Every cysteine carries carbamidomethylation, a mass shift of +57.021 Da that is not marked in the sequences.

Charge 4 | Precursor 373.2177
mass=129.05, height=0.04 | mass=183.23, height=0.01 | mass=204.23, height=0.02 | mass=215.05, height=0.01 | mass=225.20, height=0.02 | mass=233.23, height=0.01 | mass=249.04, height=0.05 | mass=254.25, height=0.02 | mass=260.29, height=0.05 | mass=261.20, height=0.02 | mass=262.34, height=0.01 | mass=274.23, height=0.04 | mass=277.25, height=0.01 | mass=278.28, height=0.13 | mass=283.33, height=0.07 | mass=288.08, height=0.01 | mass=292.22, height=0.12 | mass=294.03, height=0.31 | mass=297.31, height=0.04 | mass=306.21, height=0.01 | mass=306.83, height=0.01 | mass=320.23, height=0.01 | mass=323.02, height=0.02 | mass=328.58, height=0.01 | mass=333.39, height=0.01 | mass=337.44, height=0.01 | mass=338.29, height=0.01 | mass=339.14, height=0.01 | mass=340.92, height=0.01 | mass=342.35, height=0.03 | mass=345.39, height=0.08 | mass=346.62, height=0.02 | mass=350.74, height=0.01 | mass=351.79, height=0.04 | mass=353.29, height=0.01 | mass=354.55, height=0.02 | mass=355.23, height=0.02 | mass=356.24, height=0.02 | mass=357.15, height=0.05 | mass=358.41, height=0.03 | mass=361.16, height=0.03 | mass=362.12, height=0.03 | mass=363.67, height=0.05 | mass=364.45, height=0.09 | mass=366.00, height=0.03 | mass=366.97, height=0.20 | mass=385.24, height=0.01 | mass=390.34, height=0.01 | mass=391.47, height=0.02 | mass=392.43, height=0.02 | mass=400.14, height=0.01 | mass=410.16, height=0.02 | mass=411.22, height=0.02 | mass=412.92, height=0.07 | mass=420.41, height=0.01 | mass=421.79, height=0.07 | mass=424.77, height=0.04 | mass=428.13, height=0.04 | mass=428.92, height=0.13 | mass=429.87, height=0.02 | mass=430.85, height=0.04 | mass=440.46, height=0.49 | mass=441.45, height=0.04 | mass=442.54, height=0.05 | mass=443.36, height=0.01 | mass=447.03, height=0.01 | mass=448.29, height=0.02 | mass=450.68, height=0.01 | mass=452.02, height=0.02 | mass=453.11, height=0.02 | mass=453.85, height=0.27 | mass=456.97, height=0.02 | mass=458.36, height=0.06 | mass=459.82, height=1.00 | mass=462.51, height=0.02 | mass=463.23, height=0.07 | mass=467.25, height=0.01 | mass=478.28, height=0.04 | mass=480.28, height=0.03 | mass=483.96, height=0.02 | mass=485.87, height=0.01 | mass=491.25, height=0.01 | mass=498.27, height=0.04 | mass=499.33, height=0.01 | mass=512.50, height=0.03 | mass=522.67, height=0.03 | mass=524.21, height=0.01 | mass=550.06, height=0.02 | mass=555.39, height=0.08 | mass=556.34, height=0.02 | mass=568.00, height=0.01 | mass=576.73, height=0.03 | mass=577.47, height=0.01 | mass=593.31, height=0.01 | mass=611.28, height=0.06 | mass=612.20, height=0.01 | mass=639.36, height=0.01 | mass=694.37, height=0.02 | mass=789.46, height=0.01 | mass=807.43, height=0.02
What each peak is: 274.23 (y2), 278.28 (y5^2), 294.03 (y8^3), 345.39 (y3), 440.46 (y8^2), 453.85 (y13-H2O^3), 458.36 (y4), 483.96 (y9^2), 512.50 (y10^2), 555.39 (y5), 556.34 (y5 M+1), 611.28 (b6), 612.20 (b6 M+1), 807.43 (b8)
Candidate sequences:
1. ISHEGSPVKPIAVR - almost certain, 99%
Modifications: none | Monoisotopic mass: 1488.8413 Da | Precursor mass error: +0.3 ppm | Matched intensity: 32% | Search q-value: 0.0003 | Observed mass: 1488.842 Da | Order not shown by the fragments: I1-E4, P7-V8, V13-R14

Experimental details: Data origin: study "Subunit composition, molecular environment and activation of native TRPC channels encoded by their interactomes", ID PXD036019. Species in the dataset: Mus musculus and Rattus norvegicus. Conditions of this sample: material: brain plasma membrane-enriched fraction; extract: solubilised in ComplexioLyte CL-91. Proteins were cut into peptides with trypsin. Fragments were measured at unit resolution, so match them within 0.5 m/z.